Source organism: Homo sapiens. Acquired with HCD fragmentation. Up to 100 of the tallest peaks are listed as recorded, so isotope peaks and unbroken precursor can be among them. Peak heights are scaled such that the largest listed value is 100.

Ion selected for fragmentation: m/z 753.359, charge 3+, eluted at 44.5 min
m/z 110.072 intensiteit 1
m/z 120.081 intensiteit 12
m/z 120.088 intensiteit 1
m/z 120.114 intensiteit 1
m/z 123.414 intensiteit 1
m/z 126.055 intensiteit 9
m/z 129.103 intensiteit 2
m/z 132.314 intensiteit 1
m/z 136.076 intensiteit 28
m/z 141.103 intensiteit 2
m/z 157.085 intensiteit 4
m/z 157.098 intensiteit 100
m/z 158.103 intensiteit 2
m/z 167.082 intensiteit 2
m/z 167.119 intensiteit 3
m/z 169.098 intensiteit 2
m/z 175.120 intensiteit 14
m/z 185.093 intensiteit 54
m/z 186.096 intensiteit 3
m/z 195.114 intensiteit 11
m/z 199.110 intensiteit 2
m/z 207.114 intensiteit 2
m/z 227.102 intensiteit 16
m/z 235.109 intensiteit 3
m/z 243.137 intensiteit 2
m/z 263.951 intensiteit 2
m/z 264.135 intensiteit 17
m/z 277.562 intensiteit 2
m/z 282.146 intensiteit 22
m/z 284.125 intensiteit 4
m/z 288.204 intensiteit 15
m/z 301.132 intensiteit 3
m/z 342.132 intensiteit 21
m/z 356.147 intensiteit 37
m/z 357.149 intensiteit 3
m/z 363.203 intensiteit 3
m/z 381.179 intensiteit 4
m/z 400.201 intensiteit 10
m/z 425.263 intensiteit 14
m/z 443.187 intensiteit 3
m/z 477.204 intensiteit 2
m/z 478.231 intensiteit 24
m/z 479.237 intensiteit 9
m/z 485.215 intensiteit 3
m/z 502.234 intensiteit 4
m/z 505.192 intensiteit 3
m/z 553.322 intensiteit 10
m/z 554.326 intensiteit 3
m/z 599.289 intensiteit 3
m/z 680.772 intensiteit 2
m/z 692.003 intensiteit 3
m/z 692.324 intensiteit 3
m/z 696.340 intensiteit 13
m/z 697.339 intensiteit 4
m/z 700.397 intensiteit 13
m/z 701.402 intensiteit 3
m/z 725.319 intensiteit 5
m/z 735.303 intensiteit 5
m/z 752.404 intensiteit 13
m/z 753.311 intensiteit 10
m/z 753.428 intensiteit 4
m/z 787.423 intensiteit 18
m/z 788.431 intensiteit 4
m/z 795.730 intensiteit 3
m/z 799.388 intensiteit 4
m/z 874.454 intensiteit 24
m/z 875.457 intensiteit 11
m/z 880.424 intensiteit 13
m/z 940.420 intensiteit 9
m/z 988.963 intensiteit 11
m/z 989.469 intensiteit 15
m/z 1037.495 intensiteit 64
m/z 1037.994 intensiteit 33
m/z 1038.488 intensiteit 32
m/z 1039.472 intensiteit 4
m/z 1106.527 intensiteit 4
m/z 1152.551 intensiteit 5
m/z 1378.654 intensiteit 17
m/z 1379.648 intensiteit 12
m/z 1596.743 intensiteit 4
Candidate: SPPPPADFAPEDYSSFQHIR
Assignment confidence: high
PTMs: none; Elemental formula: C103H144N26O32; Calculated mass: 2257.0440 Da; Source protein: Nuclear factor of activated T-cells, cytoplasmic 1 (NFATC1, O95644); Neutral mass: 2257.055 Da; Order taken from the database: S1-P2, P4-D7, F8-A9, P10-E11, D12-Y13
Fragment annotation:
110.07	imm. H
120.08	imm. F
136.08	imm. Y
141.10	int. PA-28
157.10	a2
158.10	a2 iso1
167.08	b2-18
167.12	int. PP-28
169.10	int. PA
175.12	y1
185.09	b2
186.10	b2 iso1
195.11	int. PP
199.11	int. PE-28
207.11	int. SF-28
227.10	int. PE
235.11	int. SF
264.14	b3-18
282.15	b3
284.13	int. PAD
288.20	y2
342.13	int. PED
363.20	int. PPPA
381.18	int. PPAD
425.26	y3
478.23	int. PPPAD
479.24	int. PPPAD iso1
502.23	int. PADFA
505.19	int. PEDY
553.32	y4
554.33	y4 iso1
700.40	y5
701.40	y5 iso1
787.42	y6
788.43	y6 iso1
874.45	y7
875.46	y7 iso1
880.42	b9
988.96	y17^2
989.47	y17^2 iso1
1037.50	y18^2
1037.99	y18^2 iso1
1038.49	y18^2 iso2
1106.53	b11
1152.55	y9
1378.65	y11
1379.65	y11 iso1
1596.74	y13